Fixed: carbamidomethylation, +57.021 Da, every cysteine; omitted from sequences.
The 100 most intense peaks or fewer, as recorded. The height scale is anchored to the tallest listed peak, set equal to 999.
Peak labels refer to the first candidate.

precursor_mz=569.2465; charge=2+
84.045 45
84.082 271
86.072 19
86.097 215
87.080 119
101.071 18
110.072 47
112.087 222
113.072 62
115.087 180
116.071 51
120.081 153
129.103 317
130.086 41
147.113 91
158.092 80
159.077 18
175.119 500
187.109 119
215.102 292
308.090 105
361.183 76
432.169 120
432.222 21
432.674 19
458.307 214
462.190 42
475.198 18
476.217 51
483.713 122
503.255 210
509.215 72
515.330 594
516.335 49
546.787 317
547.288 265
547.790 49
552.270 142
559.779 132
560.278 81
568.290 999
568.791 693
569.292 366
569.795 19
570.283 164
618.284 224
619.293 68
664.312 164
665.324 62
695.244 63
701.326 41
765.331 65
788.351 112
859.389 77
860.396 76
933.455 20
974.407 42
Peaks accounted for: 175.12 (y1); 361.18 (y3); 432.22 (y4); 503.26 (y5); 618.28 (y6); 215.10 (b2); 158.09 (y1-17); 701.33 (y7-64); 788.35 (y8-64); 859.39 (y9-64); 187.11 (a2); 84.05 (imm. E-18); 112.09 (imm. R-17); 619.29 (y6 iso1); 860.40 (y9-64 iso1)
Interpretation: VDASM(ox)DAAGER (confidence 0.99)
Formula: C43H72N14O20S
Theoretical neutral mass: 1136.4768 Da
Mass error: +1.4 ppm
Bond coverage: 6 of 10
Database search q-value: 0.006
From protein: Uncharacterized protein (LMXM_23_0640, E9AW79)
Neutral mass: 1136.478 Da
Residues the ladder does not order: V1-D2, A3-M5, G9-E10

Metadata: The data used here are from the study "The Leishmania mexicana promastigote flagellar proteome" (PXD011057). The analysed material came from Leishmania mexicana MHOM/GT/2001/U1103. Experimental condition: run type: fraction series; time: promastigote stage; material: deflagellated cell bodies; extract: detergent-soluble (1% octylglucoside supernatant); fraction: gel slice 3. Proteolysis was carried out with trypsin. Tandem mass spectra were obtained on Q Exactive.